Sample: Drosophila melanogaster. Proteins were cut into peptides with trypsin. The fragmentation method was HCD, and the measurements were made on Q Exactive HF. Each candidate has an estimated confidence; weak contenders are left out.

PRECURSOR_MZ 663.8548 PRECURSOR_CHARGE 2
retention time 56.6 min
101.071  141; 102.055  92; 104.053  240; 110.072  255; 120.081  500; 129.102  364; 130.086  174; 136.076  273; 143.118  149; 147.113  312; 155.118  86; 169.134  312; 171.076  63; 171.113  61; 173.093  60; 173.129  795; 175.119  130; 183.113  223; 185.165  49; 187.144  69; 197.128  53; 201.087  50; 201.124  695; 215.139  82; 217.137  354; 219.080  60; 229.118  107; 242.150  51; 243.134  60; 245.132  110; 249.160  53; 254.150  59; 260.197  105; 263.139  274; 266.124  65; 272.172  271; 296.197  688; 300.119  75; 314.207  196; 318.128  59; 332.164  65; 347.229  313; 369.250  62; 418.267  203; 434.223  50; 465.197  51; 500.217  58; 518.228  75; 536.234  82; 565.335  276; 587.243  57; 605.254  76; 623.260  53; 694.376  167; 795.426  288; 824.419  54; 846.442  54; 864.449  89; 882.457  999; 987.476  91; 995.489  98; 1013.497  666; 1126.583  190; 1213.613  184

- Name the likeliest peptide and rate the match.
  * LSLMSTEFASIK, secure

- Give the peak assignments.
  102.055: imm(E) | 104.053: imm(M) | 120.081: imm(F) | 129.102: y1-18 | 130.086: y1-17 | 147.113: y1 | 173.129: a2 | 183.113: b2-18 | 201.124: b2 | 217.137: int. LM-28 | 219.080: int. MS | 245.132: int. LM | 260.197: y2 | 296.197: b3-18 | 300.119: int. STE-18 | 314.207: b3 | 318.128: int. STE | 332.164: int. SLM | 347.229: y3 | 418.267: y4 | 465.197: int. STEF | 565.335: y5 | 694.376: y6 | 795.426: y7 | 864.449: y8-18 | 882.457: y8 | 995.489: y9-18 | 1013.497: y9 | 1126.583: y10 | 1213.613: y11

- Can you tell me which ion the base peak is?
  That's y8 at m/z 882.457, in other words the last 8 residues (STEFASIK), charge 1+.

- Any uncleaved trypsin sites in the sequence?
  No, none.

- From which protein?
  LD34147p (Dmel\CG5080, Q7K3E2), residues 491 to 502.